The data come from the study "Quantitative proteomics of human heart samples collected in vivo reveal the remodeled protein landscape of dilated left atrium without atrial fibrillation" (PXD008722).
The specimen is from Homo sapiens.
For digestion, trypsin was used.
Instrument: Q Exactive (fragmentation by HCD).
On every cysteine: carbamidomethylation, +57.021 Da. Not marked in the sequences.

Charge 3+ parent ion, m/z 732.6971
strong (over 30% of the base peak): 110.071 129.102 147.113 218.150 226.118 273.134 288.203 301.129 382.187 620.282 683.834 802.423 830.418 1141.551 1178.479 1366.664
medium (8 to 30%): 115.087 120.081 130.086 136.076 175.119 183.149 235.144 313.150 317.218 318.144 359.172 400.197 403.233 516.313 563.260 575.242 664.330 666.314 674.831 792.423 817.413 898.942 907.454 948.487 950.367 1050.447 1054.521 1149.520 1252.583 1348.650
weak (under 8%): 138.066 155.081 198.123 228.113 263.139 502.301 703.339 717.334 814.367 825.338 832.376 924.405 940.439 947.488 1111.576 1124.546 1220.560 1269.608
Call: HYVYGPLPQSFDKEW[+31.9898]VAK - 90%
Modified residues: dioxidation on W15
Molecular formula: C104H146N24O29
Intensity explained: 79%
Backbone bonds with an ion: 15 of 17
Species: Homo sapiens
Neutral mass: 2195.069 Da
Fragment matches: b(5) (620.282), immonium H (110.071), b(7) (830.418), b(2) (301.129), y(11)(2+) (683.834), a(2) (273.134), y(11) (1366.664), y(1)-H2O (129.102), internal-PQ (226.118), y(9) (1141.551), y(2) (218.150), b(3)-H2O (382.187), a(7) (802.423), y(1) (147.113), b(3) (400.197), y(3) (317.218), y(1)-NH3 (130.086), immonium Y (136.076), y(8) (1054.521), b(4) (563.260), y(6) (792.423), y(14)(2+) (817.413), y(7) (907.454), y(11)-H2O(2+) (674.831), internal-PQS (313.150), internal-W[+31.9898]V (318.144), immonium F (120.081), y(16)(2+) (948.487), internal-YV-CO (235.144), b(6)(2+) (359.172), y(11)-H2O (1348.650), y(10)-NH3 (1252.583), y(15)(2+) (898.942), internal-PQSFD (575.242), y(5) (664.330), internal-PQSFDK (703.339), internal-GP (155.081), internal-PQ-CO (198.123), b(10)-H2O (1124.546), y(10) (1269.608), internal-YV (263.139), b(6) (717.334), b(15)(2+) (940.439)